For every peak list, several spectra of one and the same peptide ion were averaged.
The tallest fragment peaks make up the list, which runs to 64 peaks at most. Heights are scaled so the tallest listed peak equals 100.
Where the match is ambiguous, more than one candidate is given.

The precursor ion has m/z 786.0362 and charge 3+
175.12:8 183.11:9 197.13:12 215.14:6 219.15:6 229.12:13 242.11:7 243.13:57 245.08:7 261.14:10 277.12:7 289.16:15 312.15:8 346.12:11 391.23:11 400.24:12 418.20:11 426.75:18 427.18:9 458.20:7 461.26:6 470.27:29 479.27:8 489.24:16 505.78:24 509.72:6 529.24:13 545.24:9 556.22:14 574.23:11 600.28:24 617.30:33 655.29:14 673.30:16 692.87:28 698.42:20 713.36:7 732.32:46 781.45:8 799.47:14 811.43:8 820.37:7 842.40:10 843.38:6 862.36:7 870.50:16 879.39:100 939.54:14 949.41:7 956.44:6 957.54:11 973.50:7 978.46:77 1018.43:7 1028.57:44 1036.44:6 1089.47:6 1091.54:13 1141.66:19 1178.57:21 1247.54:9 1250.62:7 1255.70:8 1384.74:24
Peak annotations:
ion	m/z
y1	175.12
y2	289.16
y3	418.20
y4	489.24
y5	617.30
y6	732.32
y7	879.39
y8	978.46
y9	1091.54
y10	1178.57
y15 2+	842.40
b2	229.12
b5	574.23
b6	673.30
b7	820.37
b8	949.41
b9	1036.44
y5-NH3	600.28
y7-NH3	862.36
b3-H2O	312.15
b4-H2O	427.18
b5-H2O	556.22
b6-H2O	655.29
b9-H2O	1018.43
b10-H2O	1089.47
b12-H2O	1247.54
internal DE	245.08
internal FE	277.12
internal TDE	346.12
Top candidate: EVTDEVFESAASIVFDQAENR
Certainty: near certain, 99%
Also possible: -
Molecular formula: C101H154N26O39; Stretches of unproven order: E1-V2, T3-E5

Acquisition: The specimen is from Escherichia coli. Fragmentation method: HCD.